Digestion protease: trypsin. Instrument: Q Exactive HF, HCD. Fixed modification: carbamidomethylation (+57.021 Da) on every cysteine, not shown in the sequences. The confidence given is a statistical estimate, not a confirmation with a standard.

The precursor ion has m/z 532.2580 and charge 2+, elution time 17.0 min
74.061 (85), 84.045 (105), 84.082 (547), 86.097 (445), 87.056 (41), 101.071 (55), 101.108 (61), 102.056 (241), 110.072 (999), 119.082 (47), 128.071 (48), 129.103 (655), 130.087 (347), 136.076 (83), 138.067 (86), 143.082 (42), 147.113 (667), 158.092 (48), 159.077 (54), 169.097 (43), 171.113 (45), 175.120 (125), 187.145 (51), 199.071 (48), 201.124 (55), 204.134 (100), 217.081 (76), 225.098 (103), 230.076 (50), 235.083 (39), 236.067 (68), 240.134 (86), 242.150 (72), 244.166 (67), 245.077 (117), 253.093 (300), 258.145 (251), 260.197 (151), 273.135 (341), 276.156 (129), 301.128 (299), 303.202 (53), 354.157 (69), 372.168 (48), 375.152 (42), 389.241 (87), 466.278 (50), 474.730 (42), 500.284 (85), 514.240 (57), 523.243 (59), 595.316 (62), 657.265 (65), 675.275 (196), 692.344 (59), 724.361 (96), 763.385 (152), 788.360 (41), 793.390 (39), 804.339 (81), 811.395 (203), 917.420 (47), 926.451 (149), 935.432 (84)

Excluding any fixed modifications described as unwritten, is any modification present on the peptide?
No modification to report.

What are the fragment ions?
84.045 -> immonium E-H2O | 84.082 -> immonium K-NH3 | 86.097 -> immonium L/I | 101.108 -> immonium K | 102.056 -> immonium E | 110.072 -> immonium H | 129.103 -> y1-H2O | 130.087 -> y1-NH3 | 136.076 -> immonium Y | 147.113 -> y1 | 159.077 -> int(AS) | 199.071 -> int(SE-H2O) | 217.081 -> int(SE) | 258.145 -> y2-H2O | 273.135 -> a2 | 276.156 -> y2 | 301.128 -> b2 | 354.157 -> b3-H2O | 372.168 -> b3 | 375.152 -> int(ASSE) | 389.241 -> y3 | 657.265 -> b6-H2O | 675.275 -> b6 | 692.344 -> y6 | 763.385 -> y7 | 788.360 -> b7 | 926.451 -> y8

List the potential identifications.
- HYASSEIEK [near certain, 99%]

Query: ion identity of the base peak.
m/z 110.072: immonium H, the immonium ion of histidine.

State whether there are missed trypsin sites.
Missed cleavages: none.

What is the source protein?
Spectrin beta chain (unc-70, E0AHA7, Caenorhabditis elegans), residues 2041 to 2049.